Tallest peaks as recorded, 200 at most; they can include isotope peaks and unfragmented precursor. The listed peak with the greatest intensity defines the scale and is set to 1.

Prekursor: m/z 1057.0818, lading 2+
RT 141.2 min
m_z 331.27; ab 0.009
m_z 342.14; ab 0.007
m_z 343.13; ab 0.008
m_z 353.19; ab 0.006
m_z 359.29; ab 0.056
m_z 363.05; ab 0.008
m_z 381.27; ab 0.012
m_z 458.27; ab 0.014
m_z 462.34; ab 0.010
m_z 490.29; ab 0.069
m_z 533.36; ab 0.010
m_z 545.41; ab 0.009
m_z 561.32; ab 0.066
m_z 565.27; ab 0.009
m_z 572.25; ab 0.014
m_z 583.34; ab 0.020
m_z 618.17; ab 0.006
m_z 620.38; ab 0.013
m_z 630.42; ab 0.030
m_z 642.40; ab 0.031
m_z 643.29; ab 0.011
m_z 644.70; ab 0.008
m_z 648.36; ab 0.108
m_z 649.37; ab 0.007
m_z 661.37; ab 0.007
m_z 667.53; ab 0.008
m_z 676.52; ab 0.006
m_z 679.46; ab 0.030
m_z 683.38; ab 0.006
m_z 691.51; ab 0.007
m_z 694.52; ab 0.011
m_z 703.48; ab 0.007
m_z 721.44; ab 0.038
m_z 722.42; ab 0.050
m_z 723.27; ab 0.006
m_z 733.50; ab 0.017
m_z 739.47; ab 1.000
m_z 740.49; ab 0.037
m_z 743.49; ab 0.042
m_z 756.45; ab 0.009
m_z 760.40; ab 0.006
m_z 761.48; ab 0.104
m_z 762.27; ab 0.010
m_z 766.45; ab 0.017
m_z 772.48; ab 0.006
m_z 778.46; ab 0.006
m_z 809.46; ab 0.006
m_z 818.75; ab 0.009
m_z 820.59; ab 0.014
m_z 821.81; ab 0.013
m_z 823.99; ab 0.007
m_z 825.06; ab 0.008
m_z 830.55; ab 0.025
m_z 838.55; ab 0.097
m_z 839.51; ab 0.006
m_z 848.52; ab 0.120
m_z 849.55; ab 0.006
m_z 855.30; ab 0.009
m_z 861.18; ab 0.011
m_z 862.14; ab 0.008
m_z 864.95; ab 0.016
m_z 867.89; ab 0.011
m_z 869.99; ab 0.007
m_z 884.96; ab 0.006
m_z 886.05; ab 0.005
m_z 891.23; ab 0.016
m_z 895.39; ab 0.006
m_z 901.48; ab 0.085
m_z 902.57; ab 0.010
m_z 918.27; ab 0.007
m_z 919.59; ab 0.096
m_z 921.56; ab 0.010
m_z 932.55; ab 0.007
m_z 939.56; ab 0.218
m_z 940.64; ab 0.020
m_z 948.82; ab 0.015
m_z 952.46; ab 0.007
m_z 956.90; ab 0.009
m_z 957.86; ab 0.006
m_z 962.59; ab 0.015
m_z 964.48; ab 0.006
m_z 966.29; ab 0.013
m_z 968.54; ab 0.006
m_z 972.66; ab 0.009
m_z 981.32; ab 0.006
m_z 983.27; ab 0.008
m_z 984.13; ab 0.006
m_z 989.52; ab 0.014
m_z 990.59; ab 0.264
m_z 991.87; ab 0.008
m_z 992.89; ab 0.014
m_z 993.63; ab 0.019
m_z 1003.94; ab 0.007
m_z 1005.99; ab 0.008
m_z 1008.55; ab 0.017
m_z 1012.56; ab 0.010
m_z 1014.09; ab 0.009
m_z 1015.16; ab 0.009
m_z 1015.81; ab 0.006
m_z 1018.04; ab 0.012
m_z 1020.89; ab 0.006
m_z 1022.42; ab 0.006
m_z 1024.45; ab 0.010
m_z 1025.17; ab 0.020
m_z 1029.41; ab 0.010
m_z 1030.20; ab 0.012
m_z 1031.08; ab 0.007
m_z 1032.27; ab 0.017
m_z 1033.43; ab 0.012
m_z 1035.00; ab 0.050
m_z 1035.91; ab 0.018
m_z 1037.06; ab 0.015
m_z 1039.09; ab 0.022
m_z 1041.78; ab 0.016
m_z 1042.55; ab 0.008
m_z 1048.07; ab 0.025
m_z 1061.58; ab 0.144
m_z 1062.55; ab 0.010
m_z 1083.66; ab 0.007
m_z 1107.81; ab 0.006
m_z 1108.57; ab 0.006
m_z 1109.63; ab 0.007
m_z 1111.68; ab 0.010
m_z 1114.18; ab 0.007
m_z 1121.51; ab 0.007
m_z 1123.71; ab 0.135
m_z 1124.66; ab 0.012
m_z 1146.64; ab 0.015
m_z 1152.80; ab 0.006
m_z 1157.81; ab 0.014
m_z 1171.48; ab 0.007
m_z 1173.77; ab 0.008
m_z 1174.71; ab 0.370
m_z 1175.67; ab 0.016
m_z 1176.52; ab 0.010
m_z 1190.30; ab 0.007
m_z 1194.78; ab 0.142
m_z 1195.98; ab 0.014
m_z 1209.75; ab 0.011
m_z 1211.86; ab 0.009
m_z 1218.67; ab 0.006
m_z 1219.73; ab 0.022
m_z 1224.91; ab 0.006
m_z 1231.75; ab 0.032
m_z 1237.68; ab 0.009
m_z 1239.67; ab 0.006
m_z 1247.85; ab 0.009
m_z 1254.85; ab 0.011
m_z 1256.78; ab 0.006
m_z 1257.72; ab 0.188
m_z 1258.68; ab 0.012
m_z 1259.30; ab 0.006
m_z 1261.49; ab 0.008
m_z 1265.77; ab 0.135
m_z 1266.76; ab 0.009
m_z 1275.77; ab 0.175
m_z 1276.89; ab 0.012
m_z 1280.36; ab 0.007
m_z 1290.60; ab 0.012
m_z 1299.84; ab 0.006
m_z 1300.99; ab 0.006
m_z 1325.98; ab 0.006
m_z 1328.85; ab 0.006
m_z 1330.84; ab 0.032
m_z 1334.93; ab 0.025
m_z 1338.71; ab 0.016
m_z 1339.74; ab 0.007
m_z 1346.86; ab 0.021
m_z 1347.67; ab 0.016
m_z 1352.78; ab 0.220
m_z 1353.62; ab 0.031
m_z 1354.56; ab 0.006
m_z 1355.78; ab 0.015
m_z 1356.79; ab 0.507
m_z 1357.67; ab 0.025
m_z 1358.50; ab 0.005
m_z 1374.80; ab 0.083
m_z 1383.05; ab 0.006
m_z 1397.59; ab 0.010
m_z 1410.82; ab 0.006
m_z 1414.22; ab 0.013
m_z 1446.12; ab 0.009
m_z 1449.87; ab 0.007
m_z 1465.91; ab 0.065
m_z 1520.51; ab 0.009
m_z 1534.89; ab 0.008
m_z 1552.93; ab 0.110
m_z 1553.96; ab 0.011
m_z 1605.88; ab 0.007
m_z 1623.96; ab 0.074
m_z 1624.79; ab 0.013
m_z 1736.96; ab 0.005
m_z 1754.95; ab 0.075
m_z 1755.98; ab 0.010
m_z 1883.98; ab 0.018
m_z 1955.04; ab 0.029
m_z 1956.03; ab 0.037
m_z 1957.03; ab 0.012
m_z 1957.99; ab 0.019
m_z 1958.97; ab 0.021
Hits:
- [TMT6plex]-EMASLSAAAITVPPSVPSR - 99%
Molecular formula: C89[13C]4H158N23[15N]O29S
Backbone bonds with an ion: 12 of 18
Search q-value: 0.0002
Protein match: Protein diaphanous homolog 1 (DIAPH1, O60610)
Observed mass: 2112.149 Da
Order taken from the database: E1-M2, P14-R19
Assignments: 739.47 is y7, 1356.79 is b12-18, 1174.71 is b10, 990.59 is b8, 1352.78 is y14, 939.56 is y9, 1257.72 is b11-18, 1275.77 is b11, 1061.58 is b9, 1194.78 is y12, 1265.77 is y13, 1123.71 is y11, 848.52 is b6, 1552.93 is y16, 648.36 is b4, 761.48 is b5, 838.55 is y8, 919.59 is b7, 901.48 is b7-18, 1374.80 is b12, 1623.96 is y17, 490.29 is b2, 561.32 is b3, 1465.91 is y15, 722.42 is y7-17, 743.49 is b5-18, 721.44 is y7-18, 740.49 is y7 isotope, 1353.62 is y14 isotope, 642.40 is y6, 630.42 is b4-18, 1357.67 is b12-18 isotope, 1334.93 is y14-18, 830.55 is b6-18, 1048.07 is prec-18(2+), 1346.86 is a12, 940.64 is y9 isotope, 1175.67 is b10 isotope, 1195.98 is y12 isotope, 1624.79 is y17 isotope, 1276.89 is b11 isotope, 1258.68 is b11-18 isotope, 1124.66 is y11 isotope, 1553.96 is y16 isotope, 643.29 is y6 isotope, 902.57 is b7-18 isotope, 1062.55 is b9 isotope, 1266.76 is y13 isotope, 649.37 is b4 isotope, 839.51 is y8 isotope, 723.27 is y7-17 isotope, 849.55 is b6 isotope

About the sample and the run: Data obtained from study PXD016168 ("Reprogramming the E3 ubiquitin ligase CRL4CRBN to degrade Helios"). Species of origin: Homo sapiens. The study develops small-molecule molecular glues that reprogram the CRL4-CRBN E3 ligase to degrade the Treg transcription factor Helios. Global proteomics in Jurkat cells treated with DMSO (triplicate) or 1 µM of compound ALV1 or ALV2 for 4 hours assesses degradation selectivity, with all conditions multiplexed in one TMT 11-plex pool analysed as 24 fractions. Peptides were produced with trypsin as the protease. Spectra were acquired by CID fragmentation; the instrument was Orbitrap Fusion Lumos. The fragment scans are low resolution (about ±0.5 m/z).